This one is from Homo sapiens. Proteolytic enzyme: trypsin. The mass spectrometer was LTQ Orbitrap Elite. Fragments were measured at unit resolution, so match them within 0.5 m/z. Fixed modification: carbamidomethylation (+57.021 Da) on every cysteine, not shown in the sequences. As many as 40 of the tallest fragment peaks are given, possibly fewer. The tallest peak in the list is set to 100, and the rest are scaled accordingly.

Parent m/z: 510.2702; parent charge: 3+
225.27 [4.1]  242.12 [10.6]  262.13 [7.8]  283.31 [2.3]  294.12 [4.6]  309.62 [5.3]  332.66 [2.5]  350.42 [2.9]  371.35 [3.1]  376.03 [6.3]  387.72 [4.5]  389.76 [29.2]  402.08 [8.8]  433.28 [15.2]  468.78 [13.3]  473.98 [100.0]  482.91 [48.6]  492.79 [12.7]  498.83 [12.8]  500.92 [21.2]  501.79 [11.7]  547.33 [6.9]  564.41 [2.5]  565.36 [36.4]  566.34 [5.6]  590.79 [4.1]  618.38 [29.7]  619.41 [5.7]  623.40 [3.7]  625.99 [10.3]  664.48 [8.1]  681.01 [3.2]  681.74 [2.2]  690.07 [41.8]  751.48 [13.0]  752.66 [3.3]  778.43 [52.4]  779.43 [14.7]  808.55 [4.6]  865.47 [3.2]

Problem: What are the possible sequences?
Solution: MR[+6.0201]PGVACSVSQAQK[+4.0251]
Certainty: high

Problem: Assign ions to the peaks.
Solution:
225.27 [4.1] [none]  242.12 [10.6] [none]  262.13 [7.8] [y2-NH3]  283.31 [2.3] [y5++]  294.12 [4.6] [b2]  309.62 [5.3] [none]  332.66 [2.5] [none]  350.42 [2.9] [none]  371.35 [3.1] [none]  376.03 [6.3] [none]  387.72 [4.5] [none]  389.76 [29.2] [b7++]  402.08 [8.8] [none]  433.28 [15.2] [b8++]  468.78 [13.3] [none]  473.98 [100.0] [b9-H2O++]  482.91 [48.6] [b9++]  492.79 [12.7] [none]  498.83 [12.8] [none]  500.92 [21.2] [none]  501.79 [11.7] [none]  547.33 [6.9] [none]  564.41 [2.5] [none]  565.36 [36.4] [y5]  566.34 [5.6] [y5 isotope]  590.79 [4.1] [none]  618.38 [29.7] [b6 or y12++]  619.41 [5.7] [none]  623.40 [3.7] [none]  625.99 [10.3] [b12++]  664.48 [8.1] [y6]  681.01 [3.2] [b13-H2O++]  681.74 [2.2] [none]  690.07 [41.8] [b13++]  751.48 [13.0] [y7]  752.66 [3.3] [y7 isotope]  778.43 [52.4] [b7]  779.43 [14.7] [b7 isotope]  808.55 [4.6] [none]  865.47 [3.2] [b8]

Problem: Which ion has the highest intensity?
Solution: m/z 473.98 is assigned as b9-H2O++, that is, the first 9 residues (MRPGVACSV), charge 2+ after loss of water.

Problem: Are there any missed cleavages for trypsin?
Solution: Missed sites: 0.

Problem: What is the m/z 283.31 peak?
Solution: m/z 283.31 is y5++: the last 5 residues (SQAQK), charge 2+.